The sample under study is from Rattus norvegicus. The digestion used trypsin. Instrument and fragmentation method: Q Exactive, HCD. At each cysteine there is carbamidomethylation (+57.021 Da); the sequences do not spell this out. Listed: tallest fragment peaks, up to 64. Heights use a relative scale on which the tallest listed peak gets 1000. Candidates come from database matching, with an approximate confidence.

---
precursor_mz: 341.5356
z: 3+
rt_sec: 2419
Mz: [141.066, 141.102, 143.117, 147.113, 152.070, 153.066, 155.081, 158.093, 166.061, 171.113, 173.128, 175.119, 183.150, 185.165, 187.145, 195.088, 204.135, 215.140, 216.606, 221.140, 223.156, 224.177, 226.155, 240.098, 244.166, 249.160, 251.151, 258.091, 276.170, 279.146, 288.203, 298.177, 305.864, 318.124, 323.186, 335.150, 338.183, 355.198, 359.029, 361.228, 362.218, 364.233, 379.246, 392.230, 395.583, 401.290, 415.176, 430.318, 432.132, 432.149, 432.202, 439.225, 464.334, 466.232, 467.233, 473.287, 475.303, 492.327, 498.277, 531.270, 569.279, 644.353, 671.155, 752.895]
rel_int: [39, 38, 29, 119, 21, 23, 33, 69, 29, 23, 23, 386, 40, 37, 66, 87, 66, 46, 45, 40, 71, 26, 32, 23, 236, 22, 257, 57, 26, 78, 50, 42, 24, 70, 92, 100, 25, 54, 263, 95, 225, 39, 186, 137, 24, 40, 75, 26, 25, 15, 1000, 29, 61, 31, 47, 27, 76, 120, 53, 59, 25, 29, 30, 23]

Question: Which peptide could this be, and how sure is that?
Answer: KIHLVPCR (confident, 99%)

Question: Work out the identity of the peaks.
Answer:
y1-NH3: 158.093
y1: 175.119
y3++: 216.606
internal IH-CO: 223.156
b2-H2O: 224.177
internal IH: 251.151
internal PC: 258.091
y2-NH3: 318.124
y2: 335.150
b3-NH3: 362.218
internal IHL: 364.233
b3: 379.246
y3-NH3: 415.176
y3: 432.202
a4: 464.334
b4-NH3: 475.303
b4: 492.327
y4: 531.270
y5: 644.353

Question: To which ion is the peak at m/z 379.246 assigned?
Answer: The identity of the m/z 379.246 peak is b3: the first 3 residues (KIH), charge 1+.

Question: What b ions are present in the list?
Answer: b3 and b4.

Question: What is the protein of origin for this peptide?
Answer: Aromatic-L-amino-acid decarboxylase (Ddc, P14173), residues 432 to 439 (shared; other genes: 1).

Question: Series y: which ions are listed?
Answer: y1, y2, y3, y4 and y5.